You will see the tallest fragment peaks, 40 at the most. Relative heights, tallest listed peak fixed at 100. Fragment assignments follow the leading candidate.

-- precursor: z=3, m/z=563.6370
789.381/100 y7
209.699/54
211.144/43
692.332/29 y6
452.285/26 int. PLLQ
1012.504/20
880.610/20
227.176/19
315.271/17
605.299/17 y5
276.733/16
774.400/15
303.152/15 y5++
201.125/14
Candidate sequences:
1. TIPLLQYAPSSQNTR	uncertain
Measured neutral mass: 1687.889 Da

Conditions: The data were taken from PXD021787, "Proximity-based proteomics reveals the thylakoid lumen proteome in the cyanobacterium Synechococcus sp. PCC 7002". The study covers Synechococcus sp. and Picosynechococcus sp. PCC 7002. In vivo biotin-phenol/H2O2 labelling, bead-beating lysis in RIPA buffer, streptavidin bead enrichment, on-bead trypsin digestion, STAGE-tip desalting; nanoLC on BEH C18 with a 160 min gradient, Q Exactive HF-X top-12 DDA; MaxQuant LFQ. Experimental condition: strain: PCC 7002; material: cells; medium: A+ medium, 37 °C, continuous light; treatment: biotin-phenol 2.5 mM 30 min then H2O2 10 mM 1 min (APEX2 labelling); extract: streptavidin enrichment of biotinylated proteins, on-bead trypsin digest. Proteolysis: trypsin. Note that the instrument was Q Exactive HF-X. Where isotope peaks gave a fragment's charge, it was converted to its singly charged m/z.